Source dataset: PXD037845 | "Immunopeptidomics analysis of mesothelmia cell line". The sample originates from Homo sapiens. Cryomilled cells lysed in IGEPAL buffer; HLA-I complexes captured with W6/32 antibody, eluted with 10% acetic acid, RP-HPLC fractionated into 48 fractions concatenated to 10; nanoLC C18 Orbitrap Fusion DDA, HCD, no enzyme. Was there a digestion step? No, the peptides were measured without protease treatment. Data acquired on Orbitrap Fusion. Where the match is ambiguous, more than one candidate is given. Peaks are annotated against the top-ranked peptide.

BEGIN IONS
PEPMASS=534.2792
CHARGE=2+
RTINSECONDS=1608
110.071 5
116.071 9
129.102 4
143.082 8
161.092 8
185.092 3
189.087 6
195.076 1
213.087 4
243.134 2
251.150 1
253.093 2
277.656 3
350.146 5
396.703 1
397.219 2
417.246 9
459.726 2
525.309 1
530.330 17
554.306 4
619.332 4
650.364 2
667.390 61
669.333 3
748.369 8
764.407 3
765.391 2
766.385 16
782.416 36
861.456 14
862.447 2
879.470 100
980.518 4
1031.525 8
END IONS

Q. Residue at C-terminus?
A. L/I = leucine or isoleucine.

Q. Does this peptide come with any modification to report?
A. No, there is none to report.

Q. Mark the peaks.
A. 417.246 -> y3 +REI, 530.330 -> y4 +I, 667.390 -> y5 +H, 782.416 -> y6 +D, 879.470 -> y7 +P, 980.518 -> y8 +T, 189.087 -> b2 +ST, 243.134 -> y2-18, 650.364 -> y5-17, 764.407 -> y6-18, 765.391 -> y6-17, 861.456 -> y7-18, 862.447 -> y7-17, 459.726 -> b8-18^2, 161.092 -> a2, 185.092 -> internal PD-28, 213.087 -> internal PD, 251.150 -> internal HI, 253.093 -> internal DH, 350.146 -> internal PDH, 619.332 -> internal PDHIR, 110.071 -> H immonium

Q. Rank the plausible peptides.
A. STPDHIREI (99%)